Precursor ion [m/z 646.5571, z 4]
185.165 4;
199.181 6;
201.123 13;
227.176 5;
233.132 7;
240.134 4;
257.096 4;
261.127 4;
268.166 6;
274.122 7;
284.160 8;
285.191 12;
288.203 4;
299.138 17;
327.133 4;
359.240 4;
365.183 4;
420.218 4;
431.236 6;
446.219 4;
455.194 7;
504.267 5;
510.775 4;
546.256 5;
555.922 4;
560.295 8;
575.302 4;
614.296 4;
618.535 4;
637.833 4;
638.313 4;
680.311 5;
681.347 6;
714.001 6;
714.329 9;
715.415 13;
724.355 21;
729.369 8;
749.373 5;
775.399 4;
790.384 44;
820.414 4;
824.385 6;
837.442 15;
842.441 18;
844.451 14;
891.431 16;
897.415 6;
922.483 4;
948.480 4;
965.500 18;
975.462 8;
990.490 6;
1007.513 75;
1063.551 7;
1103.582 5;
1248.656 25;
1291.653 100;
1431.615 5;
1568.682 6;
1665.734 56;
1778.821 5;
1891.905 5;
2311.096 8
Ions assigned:
m/z 274.122: b2
m/z 299.138: y5-NH3++
m/z 420.218: y4
m/z 555.922: y15+++
m/z 614.296: y5
m/z 680.311: y18+++
m/z 714.001: y19+++
m/z 714.329: y19+++ isotope
m/z 897.415: y8
m/z 1431.615: y13
m/z 1568.682: y14
m/z 1665.734: y15
m/z 1778.821: y16
m/z 1891.905: y17
Interpretation: LC(+57.02)GLTM(+15.99)LLPHGYEGQGPEH(+57.02)SSAR (0.85)
Mods: carbamidomethylation on C2, oxidation on M6 and carbamidomethylation on H19
Molecular formula: C109H171N33O36S2
Bond coverage: 11 of 22
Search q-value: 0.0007
Observed mass: 2582.199 Da
Stretches of unproven order: L1-C2, G3-L4, G11-Q15, G16-E18, S20-R23

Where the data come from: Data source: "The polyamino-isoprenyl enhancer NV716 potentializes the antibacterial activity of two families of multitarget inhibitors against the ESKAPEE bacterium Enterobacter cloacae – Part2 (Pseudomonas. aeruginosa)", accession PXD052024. Taxonomy: Pseudomonas aeruginosa BWHPSA046. Lysate (1 mg/mL) incubated with CyC32yne 200 µM or DMSO overnight; click reaction with desthiobiotin-PEG3-azide; acetone precipitation; streptavidin enrichment; in-gel trypsin digestion; nanoLC-MS/MS on Q Exactive Plus (HCD). Digestion: trypsin. Which instrument? Q Exactive Plus. Charge deconvolution was applied to those fragments whose charge was readable.